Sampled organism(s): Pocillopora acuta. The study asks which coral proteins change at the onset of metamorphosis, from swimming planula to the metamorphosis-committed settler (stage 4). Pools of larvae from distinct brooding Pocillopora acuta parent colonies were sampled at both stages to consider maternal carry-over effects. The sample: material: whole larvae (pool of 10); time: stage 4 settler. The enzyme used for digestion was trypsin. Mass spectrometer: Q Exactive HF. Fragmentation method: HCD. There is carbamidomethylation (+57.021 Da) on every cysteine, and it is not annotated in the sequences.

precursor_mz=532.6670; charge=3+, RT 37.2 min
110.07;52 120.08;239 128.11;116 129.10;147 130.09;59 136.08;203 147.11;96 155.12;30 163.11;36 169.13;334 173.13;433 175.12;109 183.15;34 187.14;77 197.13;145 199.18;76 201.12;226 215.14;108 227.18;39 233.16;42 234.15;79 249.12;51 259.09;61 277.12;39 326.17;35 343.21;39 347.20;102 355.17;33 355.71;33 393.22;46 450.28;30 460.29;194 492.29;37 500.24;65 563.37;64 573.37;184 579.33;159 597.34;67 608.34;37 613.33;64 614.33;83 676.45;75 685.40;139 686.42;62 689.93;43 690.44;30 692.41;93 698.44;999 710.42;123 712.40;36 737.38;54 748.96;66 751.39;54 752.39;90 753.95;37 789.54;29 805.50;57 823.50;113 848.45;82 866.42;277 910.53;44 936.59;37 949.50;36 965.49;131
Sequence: VTPIRTEIIILATR [0.99]
Modifications: none
Elemental formula: C72H130N20O20
Calculated mass: 1594.9770 Da
Precursor error: +1.3 ppm
Cleavages seen: 6 of 13
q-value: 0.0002
Residues whose order the peaks leave open: P3-I8, L11-T13
Fragment annotation: a2 = 173.13 | y1 = 175.12 | b2 = 201.12 | y4 = 460.29 | y5 = 573.37 | PIRTE internal = 597.34 | y12-17^2 = 689.93 | y12^2 = 698.44 | PIRTEI internal = 710.42 | y13^2 = 748.96 | b8 = 910.53